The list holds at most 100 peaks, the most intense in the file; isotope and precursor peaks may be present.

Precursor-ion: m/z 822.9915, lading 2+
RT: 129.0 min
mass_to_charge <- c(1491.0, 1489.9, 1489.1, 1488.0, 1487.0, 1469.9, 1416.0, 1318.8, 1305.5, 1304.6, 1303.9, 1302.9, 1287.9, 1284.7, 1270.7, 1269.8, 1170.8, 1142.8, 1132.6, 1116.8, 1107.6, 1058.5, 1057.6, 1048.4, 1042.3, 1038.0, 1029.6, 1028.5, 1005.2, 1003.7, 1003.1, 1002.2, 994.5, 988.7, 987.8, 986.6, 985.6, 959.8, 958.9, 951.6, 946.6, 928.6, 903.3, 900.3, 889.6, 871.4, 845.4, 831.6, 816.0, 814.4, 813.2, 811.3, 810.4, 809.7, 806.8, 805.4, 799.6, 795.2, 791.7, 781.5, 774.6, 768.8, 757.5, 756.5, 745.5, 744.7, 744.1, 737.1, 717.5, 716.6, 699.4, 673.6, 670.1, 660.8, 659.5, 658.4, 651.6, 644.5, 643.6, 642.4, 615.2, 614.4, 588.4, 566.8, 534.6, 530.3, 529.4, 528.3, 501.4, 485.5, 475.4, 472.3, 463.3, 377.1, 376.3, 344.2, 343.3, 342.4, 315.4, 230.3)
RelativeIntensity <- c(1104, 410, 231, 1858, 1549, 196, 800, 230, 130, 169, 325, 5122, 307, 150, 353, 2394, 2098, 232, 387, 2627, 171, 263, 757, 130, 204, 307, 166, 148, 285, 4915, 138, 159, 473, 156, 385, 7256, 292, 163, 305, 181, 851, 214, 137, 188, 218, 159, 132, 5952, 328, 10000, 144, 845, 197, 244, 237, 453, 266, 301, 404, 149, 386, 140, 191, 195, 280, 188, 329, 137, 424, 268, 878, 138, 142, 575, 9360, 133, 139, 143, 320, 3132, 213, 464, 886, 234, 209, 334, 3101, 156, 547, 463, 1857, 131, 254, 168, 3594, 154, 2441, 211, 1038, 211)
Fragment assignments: [(315.4, "a1"), (343.3, "b1"), (376.3, "y1"), (377.1, "y1 isotope"), (475.4, "y2"), (501.4, "a2"), (529.4, "b2"), (530.3, "b2 isotope"), (588.4, "y3"), (642.4, "b3"), (659.5, "y4"), (699.4, "b4"), (774.6, "y5"), (831.6, "y6"), (928.6, "y7-H2O"), (946.6, "y7"), (985.6, "y8-H2O"), (986.6, "b7"), (1003.7, "y8"), (1057.6, "b8"), (1058.5, "b8 isotope"), (1116.8, "y9"), (1142.8, "a9"), (1170.8, "b9"), (1269.8, "b10"), (1270.7, "b10 isotope"), (1302.9, "y10"), (1303.9, "y10 isotope")]
Top candidate: (tmt)-IWLGDGDALVK(tmt) (prob. 99%)
Formula: C71[13C]8H127N15[15N]2O20 | Calculated mass: 1643.9652 Da | Bonds covered: 10 of 10 | From protein: Uncharacterized protein (PAPYR_8117, A0ABQ8UGT9) | Residues: 536-546 | Taxon: Paratrimastix pyriformis | Precursor neutral mass: 1643.968 Da | Order taken from the database: none

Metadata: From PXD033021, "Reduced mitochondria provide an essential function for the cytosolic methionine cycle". Organism(s): Paratrimastix pyriformis. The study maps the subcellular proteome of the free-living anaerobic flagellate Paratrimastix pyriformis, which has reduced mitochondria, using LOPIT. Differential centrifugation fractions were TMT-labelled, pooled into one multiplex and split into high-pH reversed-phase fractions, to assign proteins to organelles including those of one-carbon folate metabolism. The sample: material: cells; tmt channels: differential centrifugation subcellular fractions (LOPIT). Digestion of the proteins employed trypsin. Spectra were acquired by CID fragmentation; the instrument was Orbitrap Fusion. Fragment masses are of low resolution, good to about 0.5 m/z.